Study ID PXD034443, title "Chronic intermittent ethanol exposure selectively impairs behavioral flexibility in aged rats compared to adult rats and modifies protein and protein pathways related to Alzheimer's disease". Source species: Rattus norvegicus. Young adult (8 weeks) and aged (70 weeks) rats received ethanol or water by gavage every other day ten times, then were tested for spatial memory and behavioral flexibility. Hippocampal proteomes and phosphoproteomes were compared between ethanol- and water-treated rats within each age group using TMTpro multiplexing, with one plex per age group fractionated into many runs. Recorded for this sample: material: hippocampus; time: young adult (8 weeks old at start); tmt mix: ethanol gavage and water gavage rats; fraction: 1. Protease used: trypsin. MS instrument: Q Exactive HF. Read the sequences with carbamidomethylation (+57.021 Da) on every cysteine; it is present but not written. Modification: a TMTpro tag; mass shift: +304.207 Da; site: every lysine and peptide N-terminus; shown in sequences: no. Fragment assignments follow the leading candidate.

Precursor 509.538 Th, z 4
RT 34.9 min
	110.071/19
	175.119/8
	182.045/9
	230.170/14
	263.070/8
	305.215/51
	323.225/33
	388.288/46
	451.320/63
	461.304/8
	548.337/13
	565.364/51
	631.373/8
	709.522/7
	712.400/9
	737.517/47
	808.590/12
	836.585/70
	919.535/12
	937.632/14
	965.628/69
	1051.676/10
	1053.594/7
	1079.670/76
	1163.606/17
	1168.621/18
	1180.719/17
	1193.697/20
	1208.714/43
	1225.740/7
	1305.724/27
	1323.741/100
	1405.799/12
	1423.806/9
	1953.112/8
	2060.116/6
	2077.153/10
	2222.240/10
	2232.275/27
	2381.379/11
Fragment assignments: 263.070 is int DM(ox) | 305.215 is intact tag | 451.320 is y1+ | 548.337 is y2-NH3+ | 565.364 is y2+ | 709.522 is a1+ | 712.400 is y3+ | 737.517 is b1+ | 808.590 is a2+ | 836.585 is b2+ | 937.632 is a3+ | 965.628 is b3+ | 1051.676 is a4+ | 1079.670 is b4+ | 1180.719 is a5+ | 1208.714 is b5+ | 1305.724 is b6-H2O+ | 1323.741 is b6+
Proposed peptides:
* KVENEDM(ox)NK (confidence 99%)
PTMs: oxidation on M7
Molecular formula: C68[13C]21H150N16[15N]6O28S
Calculated mass: 2034.1237 Da
Bond coverage: 8 of 8
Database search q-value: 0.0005
Neutral mass: 2034.123 Da